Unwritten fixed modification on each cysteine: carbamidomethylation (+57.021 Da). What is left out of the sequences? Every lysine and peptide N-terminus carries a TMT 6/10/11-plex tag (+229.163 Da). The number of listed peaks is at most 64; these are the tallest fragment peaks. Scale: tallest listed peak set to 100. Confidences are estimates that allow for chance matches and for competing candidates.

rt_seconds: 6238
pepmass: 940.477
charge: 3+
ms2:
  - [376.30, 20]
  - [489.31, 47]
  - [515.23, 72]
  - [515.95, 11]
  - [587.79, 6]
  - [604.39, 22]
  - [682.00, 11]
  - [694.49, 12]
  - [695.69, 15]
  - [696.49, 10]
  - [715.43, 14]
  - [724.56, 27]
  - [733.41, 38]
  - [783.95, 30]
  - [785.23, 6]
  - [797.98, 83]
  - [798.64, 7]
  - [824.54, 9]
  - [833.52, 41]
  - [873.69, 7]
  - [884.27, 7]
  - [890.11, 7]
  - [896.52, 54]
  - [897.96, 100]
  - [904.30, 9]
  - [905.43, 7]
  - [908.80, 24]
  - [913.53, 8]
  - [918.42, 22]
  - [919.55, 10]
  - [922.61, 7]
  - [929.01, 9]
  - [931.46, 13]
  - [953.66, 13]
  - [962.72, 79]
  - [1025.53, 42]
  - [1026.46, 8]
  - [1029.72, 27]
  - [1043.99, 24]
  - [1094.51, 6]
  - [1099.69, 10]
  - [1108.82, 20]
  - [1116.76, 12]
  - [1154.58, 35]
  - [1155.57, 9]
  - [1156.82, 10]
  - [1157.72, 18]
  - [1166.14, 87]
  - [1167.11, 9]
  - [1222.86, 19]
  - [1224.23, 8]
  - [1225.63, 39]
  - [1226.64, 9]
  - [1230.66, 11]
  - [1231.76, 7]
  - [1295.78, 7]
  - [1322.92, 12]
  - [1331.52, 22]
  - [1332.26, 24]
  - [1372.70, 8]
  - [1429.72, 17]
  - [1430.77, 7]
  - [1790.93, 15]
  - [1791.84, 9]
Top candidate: KQQADSNCGFAEEYEDLK (confidence 0.99)
Modified residues: only the fixed ones
Elemental formula: C113[13C]12H194N27[15N]3O41S
Calculated mass: 2818.4052 Da
Bond coverage: 12 of 17
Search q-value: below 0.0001
Source protein: Receptor-type tyrosine-protein phosphatase eta (PTPRJ, Q12913)
Species: Homo sapiens
Fragment ions: 897.96 (b12 2+), 1166.14 (b16 2+), 797.98 (b10 2+), 962.72 (b13 2+), 515.23 (b5 2+), 896.52 (y5), 489.31 (y2), 1025.53 (y6), 833.52 (b11 2+), 1225.63 (y8), 733.41 (y4), 1154.58 (y7), 1029.72 (b5), 724.56 (b9 2+), 1043.99 (b14 2+ or y16-H2O 2+), 604.39 (y3), 376.30 (y1), 1108.82 (b15 2+), 1222.86 (b17 2+), 1429.72 (y10), 1790.93 (y13), 953.66 (y14 2+ or b13-H2O 2+), 1116.76 (b6 or y17 2+), 1230.66 (b7), 1099.69 (b15-H2O 2+ or b6-NH3), 1226.64 (y8 13C), 1791.84 (y13 13C), 1155.57 (y7 13C), 824.54 (b11-H2O 2+), 1026.46 (y6 13C), 1430.77 (y10 13C), 1231.76 (b7 13C)

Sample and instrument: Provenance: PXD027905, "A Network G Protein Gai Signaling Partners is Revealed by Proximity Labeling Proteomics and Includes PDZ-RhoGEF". The biological source of the sample is Homo sapiens. Protease used: trypsin. MS2 spectra: CID, acquired on Orbitrap Fusion. Fragment tolerance: 0.5 m/z.